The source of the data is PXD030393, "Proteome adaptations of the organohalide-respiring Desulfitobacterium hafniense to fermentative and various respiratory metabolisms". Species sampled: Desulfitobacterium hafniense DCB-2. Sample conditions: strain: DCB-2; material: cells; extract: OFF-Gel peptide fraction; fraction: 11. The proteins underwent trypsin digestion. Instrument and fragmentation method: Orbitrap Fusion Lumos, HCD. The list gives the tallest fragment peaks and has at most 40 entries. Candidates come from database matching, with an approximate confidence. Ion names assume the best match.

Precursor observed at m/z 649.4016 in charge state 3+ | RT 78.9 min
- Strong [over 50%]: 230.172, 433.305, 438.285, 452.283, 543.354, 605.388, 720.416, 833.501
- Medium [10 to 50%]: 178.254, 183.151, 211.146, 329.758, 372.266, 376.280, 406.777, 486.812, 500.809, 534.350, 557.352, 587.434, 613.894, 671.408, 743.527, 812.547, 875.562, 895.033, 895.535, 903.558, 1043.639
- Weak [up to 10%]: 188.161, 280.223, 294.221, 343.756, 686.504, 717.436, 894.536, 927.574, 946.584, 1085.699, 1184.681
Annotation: 183.151 (int PI-CO), 211.146 (int PI), 230.172 (tag ion), 294.221 (b1(2+)), 343.756 (b2(2+)), 372.266 (b3(2+)), 376.280 (y1), 433.305 (y2), 452.283 (b4(2+)), 500.809 (b5(2+)), 534.350 (y3), 557.352 (b6(2+)), 587.434 (b1), 605.388 (y4), 613.894 (b7(2+)), 671.408 (b8(2+)), 686.504 (b2), 720.416 (y5), 743.527 (b3), 833.501 (y6), 875.562 (a4), 903.558 (b4), 946.584 (y7), 1043.639 (y8)
Ranked matches: {"[TMT6plex]-K[TMT6plex]VGC[Carbamidomethyl]PIIDATGK[TMT6plex]": "near certain, 99%"}
PTMs: a TMT 6/10/11-plex tag on the N-terminus, a TMT 6/10/11-plex tag on K1, carbamidomethylation on C4 and a TMT 6/10/11-plex tag on K12
Theoretical neutral mass: 1945.1639 Da
Precursor mass error: +9.8 ppm
Matched intensity: 72%
Bonds covered: 11 of 11
Source protein: Putative pyruvate, phosphate dikinase regulatory protein (Dhaf_4252, B8FUI8)
Taxon: Desulfitobacterium hafniense
Measured neutral mass: 1945.183 Da